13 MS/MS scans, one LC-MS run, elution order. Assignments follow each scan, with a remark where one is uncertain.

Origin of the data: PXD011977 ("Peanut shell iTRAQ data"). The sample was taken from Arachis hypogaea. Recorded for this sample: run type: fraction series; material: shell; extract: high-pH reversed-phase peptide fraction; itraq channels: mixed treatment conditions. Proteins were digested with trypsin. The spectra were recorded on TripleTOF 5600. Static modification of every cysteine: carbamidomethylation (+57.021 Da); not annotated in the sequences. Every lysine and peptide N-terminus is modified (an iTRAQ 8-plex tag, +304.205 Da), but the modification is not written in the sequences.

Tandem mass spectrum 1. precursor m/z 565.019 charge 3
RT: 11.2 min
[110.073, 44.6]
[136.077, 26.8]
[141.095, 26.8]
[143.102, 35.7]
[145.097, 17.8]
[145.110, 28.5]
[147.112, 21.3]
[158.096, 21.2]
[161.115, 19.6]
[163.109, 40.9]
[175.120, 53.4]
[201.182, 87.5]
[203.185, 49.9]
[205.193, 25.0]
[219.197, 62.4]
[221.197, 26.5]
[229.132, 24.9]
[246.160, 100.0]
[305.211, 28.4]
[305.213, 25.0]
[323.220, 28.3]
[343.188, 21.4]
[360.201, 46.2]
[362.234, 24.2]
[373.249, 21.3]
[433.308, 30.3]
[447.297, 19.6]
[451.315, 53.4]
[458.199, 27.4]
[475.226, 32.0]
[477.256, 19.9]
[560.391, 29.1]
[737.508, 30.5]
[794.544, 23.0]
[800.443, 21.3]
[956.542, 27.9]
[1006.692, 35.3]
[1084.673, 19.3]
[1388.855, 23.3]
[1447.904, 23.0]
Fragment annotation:
y1+: 175.120
y2+: 246.160
y3+: 360.201
y4+: 475.226
y9+: 956.542
b1+: 737.508
b2+: 794.544
b3++: 447.297
b4+: 1006.692
b5++: 560.391
b8+: 1447.904
y2-NH3+: 229.132
y4-NH3+: 458.199
cleaved tag: 305.213
Assignment: KGVLIVN(+0.98)NAR (confidence 75%); or KGVLIVNN(+0.98)AR (confidence 20%)
The peaks do not settle the modification site.

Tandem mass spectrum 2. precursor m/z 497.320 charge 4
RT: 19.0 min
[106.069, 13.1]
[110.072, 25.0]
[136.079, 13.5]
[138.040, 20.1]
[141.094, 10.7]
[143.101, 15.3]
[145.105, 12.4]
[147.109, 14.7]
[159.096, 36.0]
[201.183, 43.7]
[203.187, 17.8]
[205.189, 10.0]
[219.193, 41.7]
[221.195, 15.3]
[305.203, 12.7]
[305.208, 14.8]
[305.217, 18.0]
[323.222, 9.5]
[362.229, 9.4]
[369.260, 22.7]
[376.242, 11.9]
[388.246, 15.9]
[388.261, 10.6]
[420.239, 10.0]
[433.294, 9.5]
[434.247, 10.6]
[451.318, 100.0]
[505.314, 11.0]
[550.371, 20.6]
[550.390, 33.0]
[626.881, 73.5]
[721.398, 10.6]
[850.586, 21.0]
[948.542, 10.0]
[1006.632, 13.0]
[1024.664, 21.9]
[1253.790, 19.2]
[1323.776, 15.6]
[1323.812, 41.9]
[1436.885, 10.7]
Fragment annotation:
y1+: 451.318
y2+: 550.390
b1++: 369.260
b2+: 850.586
b4+: 1024.664
b6++: 626.881
b7+: 1323.812
b8+: 1436.885
b4-H2O+: 1006.632
Assignment: KISSIN(+0.98)AIVK (confidence 95%)
Modifications: deamidation on N6

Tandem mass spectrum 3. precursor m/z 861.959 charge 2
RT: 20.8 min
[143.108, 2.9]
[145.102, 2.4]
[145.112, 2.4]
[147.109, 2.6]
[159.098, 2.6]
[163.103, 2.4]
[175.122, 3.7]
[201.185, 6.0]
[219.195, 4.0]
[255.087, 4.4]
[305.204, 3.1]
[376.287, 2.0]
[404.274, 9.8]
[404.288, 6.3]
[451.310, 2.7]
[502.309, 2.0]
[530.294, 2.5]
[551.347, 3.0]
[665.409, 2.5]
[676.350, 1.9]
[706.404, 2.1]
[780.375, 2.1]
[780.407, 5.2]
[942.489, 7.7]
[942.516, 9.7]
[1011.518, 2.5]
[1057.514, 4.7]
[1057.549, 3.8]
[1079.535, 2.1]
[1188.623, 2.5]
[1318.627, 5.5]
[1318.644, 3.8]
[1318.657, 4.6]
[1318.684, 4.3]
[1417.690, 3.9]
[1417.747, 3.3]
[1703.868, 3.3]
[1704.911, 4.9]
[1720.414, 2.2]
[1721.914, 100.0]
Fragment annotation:
y1+: 175.122
y4+: 530.294
y8+: 942.516
y9+: 1057.549
y11+: 1318.644
b1+: 404.288
b2+: 551.347
b4+: 780.407
b7+: 1079.535
b10-NH3+: 1417.690
a1+: 376.287
prec+: 1721.914
Assignment: VFNN(+0.98)GNQLNQIR isolated at M+1 (confidence 45%)

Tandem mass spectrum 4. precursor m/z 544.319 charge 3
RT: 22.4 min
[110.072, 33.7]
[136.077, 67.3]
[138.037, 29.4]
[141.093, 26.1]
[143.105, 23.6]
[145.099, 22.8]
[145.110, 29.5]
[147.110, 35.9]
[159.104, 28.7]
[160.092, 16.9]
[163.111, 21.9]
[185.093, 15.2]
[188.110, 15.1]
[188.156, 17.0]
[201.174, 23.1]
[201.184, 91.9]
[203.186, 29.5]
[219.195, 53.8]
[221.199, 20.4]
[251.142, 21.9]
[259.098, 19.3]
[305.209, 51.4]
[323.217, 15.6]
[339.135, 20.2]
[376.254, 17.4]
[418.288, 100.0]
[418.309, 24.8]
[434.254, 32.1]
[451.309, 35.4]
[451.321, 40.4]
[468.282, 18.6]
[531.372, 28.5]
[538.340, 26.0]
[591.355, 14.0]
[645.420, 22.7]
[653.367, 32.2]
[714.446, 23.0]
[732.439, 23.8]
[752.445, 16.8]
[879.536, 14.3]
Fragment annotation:
y1+: 451.321
y2+: 538.340
y3+: 653.367
y4+: 752.445
b1+: 418.288
b2+: 531.372
b4+: 645.420
b5+: 732.439
b6+: 879.536
b5-H2O+: 714.446
cleaved tag: 305.209
Assignment: LIGGSFVDSK (confidence 99%)
Modifications: only the fixed ones

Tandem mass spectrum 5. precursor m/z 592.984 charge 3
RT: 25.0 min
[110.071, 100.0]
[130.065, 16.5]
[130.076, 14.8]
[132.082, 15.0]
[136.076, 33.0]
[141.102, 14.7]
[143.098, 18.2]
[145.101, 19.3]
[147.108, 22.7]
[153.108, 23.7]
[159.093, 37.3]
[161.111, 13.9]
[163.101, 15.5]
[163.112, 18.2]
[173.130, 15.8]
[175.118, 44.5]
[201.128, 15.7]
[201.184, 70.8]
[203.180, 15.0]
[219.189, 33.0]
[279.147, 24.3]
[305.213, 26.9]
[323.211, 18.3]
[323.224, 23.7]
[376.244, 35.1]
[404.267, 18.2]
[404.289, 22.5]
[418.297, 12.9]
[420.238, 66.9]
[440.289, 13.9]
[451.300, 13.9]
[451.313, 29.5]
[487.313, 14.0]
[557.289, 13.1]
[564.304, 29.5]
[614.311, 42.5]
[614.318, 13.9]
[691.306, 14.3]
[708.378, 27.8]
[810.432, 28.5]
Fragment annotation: no ion series assigned
Assignment: not identified

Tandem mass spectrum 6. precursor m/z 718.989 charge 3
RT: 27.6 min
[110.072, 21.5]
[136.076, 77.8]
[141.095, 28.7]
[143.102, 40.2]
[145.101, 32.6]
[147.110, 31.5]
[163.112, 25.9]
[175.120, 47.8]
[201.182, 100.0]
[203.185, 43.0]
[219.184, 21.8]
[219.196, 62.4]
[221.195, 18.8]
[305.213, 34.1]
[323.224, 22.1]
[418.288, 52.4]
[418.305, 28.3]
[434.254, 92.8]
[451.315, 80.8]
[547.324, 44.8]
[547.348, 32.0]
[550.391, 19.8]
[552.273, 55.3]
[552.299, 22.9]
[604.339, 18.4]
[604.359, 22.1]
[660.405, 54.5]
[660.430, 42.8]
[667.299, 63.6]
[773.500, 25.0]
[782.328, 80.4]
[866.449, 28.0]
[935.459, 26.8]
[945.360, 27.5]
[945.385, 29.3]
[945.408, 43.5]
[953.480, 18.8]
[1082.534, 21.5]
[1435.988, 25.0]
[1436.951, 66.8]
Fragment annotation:
y1+: 175.120
y4+: 552.273
y5+: 667.299
y6+: 782.328
y7+: 945.385
b1+: 418.288
b3+: 604.359
b5+: 866.449
b6+: 953.480
b7+: 1082.534
b6-H2O+: 935.459
imm. Y: 136.076
cleaved tag: 305.213
Assignment: LGEDFSEQYN(+0.98)DFTER (confidence 99%)
Modifications: deamidation on N10

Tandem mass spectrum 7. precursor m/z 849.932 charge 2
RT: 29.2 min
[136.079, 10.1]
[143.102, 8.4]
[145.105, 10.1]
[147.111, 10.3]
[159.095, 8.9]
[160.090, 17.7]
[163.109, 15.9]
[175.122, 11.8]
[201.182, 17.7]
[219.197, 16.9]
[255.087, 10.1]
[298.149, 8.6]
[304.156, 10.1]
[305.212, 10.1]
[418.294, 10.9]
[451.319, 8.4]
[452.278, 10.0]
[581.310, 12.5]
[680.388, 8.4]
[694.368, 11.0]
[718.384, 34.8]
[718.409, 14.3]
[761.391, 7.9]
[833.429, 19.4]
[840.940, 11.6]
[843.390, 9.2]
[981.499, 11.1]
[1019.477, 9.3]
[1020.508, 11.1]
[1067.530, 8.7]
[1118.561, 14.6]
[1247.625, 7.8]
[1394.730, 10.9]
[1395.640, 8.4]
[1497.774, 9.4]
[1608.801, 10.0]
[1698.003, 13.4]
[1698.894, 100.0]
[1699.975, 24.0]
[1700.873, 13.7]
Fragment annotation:
y1+: 175.122
y6+: 718.384
y8+: 1019.477
y9+: 1118.561
y10+: 1247.625
b1+: 452.278
b3+: 680.388
b5+: 981.499
prec-H2O++: 840.940
cleaved tag: 305.212
Assignment: FEVWN(+0.98)SSQLQR (confidence 98%)
Modifications: deamidation on N5

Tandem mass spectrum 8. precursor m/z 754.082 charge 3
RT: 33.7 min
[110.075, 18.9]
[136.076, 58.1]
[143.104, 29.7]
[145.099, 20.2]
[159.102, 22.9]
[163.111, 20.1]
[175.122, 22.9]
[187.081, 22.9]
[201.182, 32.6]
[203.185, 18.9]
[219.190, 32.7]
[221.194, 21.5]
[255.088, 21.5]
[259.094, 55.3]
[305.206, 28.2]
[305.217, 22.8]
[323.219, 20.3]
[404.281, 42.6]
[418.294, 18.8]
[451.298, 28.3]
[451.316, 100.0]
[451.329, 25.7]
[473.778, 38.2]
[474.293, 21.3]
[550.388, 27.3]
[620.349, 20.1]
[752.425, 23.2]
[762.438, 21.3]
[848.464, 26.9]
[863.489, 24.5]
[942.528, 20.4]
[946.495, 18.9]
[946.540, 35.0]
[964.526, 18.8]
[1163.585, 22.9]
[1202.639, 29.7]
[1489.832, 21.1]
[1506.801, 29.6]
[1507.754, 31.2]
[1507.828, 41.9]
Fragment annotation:
y1+: 451.316
y2+: 550.388
y5+: 942.528
b1+: 418.294
b6+: 863.489
b7+: 964.526
imm. Y: 136.076
Assignment: LSESAATLLQN(+0.98)NYVK (confidence 30%); or LSESAATLLQNN(+0.98)YVK (confidence 20%)

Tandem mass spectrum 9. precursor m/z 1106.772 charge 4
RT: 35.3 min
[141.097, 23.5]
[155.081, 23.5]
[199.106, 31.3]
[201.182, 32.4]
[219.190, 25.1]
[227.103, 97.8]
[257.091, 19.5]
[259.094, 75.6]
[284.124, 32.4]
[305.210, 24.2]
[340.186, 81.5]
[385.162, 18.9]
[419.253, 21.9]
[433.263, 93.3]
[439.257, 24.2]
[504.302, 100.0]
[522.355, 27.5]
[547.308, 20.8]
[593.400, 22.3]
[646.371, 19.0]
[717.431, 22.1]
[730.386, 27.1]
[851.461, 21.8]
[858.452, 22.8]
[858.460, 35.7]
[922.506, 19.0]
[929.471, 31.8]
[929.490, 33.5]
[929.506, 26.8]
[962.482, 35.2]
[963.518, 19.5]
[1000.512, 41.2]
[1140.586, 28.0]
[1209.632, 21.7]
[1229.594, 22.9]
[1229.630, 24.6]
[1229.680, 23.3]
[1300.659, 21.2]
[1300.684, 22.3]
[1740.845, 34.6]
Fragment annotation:
y2+: 522.355
y3+: 593.400
y5+: 851.461
y6+: 922.506
y9+: 1209.632
y14+: 1740.845
b1+: 433.263
b2+: 504.302
b4+: 730.386
b6+: 858.460
b7+: 929.506
b8+: 1000.512
b11+: 1229.630
b12+: 1300.684
b10-H2O+: 1140.586
internal-PGE: 284.124
internal-PEL: 340.186
cleaved tag: 305.210
Assignment: QAPEAGAASAAAQEENDDDVPELVPGETFESAAEEAKA isolated at M+1 (confidence 75%); or QAPEAGAASAAAQEEN(+0.98)DDDVPELVPGETFESAAEEAKA (confidence 15%)
The extra dalton could be deamidation or an isotope peak.

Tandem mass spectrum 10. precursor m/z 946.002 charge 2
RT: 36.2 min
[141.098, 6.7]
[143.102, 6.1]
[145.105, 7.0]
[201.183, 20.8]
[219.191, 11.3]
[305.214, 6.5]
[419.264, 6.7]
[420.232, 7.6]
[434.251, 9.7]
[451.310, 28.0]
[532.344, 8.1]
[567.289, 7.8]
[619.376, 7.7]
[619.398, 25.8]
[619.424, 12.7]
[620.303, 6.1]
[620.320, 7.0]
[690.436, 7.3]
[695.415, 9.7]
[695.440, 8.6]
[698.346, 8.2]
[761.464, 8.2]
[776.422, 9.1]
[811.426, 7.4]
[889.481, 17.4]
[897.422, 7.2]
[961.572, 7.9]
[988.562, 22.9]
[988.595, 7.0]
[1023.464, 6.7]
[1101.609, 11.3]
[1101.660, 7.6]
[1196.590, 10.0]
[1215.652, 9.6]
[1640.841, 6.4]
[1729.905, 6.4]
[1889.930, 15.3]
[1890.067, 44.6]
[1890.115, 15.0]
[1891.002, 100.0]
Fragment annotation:
y1+: 451.310
y3+: 695.440
b1+: 434.251
b3+: 620.320
b5+: 897.422
b7+: 1196.590
cleaved tag: 305.214
Assignment: EAN(+0.98)NYLWPFK (confidence 60%)

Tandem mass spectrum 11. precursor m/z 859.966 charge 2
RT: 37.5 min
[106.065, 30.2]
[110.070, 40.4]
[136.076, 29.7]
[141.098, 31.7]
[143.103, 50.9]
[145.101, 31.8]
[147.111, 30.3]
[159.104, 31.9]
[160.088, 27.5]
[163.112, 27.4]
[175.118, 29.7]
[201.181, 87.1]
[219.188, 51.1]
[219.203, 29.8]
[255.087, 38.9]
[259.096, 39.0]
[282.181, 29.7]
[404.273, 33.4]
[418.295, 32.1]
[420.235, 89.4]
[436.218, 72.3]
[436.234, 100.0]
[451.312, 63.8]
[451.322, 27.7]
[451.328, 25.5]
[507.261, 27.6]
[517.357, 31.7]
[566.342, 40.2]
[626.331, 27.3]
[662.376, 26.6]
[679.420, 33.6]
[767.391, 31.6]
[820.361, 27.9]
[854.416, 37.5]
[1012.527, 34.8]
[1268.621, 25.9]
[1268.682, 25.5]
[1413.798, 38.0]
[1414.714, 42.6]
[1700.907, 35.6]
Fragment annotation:
y1+: 451.322
y2+: 566.342
y3+: 679.420
b1+: 420.235
b9+: 1268.621
imm. H: 110.070
Assignment: DHAEVPSLDK (confidence 30%); or N(+0.98)SFISWIDK (confidence 20%)
Different peptides fit this precursor.

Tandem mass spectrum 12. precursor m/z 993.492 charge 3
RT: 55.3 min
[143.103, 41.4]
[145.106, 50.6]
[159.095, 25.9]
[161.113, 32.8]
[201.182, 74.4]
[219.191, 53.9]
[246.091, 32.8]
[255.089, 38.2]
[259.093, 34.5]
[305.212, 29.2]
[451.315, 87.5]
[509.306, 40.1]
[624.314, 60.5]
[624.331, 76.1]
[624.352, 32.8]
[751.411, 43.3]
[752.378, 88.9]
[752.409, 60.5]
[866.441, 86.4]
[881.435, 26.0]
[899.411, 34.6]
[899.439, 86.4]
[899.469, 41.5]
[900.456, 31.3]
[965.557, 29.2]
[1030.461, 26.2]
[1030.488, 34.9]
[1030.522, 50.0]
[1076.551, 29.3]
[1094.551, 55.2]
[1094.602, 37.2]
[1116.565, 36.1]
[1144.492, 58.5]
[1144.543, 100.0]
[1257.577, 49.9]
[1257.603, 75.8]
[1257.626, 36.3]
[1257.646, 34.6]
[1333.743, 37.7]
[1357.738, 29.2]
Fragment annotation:
y1+: 451.315
y4+: 752.409
y5+: 866.441
y7+: 1094.551
b2+: 509.306
b3+: 624.331
b4+: 752.378
b5+: 899.469
b6+: 1030.488
b7+: 1144.543
b8+: 1257.626
y7-H2O+: 1076.551
b5-H2O+: 881.435
cleaved tag: 305.212
Assignment: GFDQFMNLVVDNTVEVNGN(+0.98)EK (confidence 80%); or GFDQFMNLVVDNTVEVN(+0.98)GNEK (confidence 10%)
The peaks do not settle the modification site.

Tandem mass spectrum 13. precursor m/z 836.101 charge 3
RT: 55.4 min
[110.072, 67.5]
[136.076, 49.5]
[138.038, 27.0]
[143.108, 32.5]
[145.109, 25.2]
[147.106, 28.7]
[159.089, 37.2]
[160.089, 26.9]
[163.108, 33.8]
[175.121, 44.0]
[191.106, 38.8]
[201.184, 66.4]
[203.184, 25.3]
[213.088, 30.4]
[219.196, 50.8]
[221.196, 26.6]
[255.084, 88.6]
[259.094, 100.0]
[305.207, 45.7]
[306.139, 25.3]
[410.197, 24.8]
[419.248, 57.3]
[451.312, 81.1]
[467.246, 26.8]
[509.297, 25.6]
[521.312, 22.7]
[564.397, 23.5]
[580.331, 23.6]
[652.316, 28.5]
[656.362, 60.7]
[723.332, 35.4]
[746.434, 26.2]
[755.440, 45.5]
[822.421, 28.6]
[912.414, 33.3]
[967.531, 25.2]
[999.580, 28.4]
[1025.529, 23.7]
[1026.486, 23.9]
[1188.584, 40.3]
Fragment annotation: no ion series assigned
Assignment: unknown